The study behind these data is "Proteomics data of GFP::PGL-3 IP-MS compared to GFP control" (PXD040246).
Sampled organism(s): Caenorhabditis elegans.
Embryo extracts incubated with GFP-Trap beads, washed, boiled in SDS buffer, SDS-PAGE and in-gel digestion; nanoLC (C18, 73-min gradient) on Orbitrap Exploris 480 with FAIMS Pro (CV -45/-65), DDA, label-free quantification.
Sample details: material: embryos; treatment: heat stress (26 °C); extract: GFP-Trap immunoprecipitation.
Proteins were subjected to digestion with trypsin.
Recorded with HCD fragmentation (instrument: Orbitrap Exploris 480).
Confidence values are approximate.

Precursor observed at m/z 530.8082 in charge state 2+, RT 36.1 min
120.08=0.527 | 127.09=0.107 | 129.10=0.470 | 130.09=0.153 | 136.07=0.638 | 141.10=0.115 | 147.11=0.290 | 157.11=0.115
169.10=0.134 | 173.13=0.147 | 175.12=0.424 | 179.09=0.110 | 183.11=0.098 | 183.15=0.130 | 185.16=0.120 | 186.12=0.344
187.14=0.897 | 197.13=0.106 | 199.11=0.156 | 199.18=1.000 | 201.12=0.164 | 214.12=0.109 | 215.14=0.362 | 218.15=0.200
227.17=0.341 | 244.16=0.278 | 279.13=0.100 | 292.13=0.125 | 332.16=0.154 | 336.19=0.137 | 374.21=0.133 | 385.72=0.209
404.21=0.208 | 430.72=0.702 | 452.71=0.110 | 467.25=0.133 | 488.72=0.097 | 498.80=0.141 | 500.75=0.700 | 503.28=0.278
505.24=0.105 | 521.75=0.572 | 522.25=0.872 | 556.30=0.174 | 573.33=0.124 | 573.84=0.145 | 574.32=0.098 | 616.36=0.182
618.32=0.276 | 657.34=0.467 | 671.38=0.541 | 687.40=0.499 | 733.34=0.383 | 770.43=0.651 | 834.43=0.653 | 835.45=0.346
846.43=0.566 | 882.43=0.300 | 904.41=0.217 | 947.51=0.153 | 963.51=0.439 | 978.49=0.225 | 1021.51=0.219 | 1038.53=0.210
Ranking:
  LLM(ox)ALVGEAK: near certain
Modifications: oxidation on M3 | Theoretical neutral mass: 1059.5998 Da | Intensity explained: 30% | Protein match: Protein VAC14 homolog (vacl-14, Q21225) | Protein's organism: Caenorhabditis elegans | Residues the ladder does not order: G7-E8
Peaks accounted for: 129.10 [y1-H2O+]; 130.09 [y1-NH3+]; 147.11 [y1+]; 199.18 [a2+]; 201.12 [y2-NH3+]; 218.15 [y2+]; 227.17 [b2+]; 332.16 [int. LM(ox)A]; 374.21 [b3+]; 404.21 [y4+]; 498.80 [parent-CH4SO++]; 503.28 [y5+]; 616.36 [y6+]; 687.40 [y7+]; 770.43 [y8-CH4SO+]; 834.43 [y8+]; 947.51 [y9+]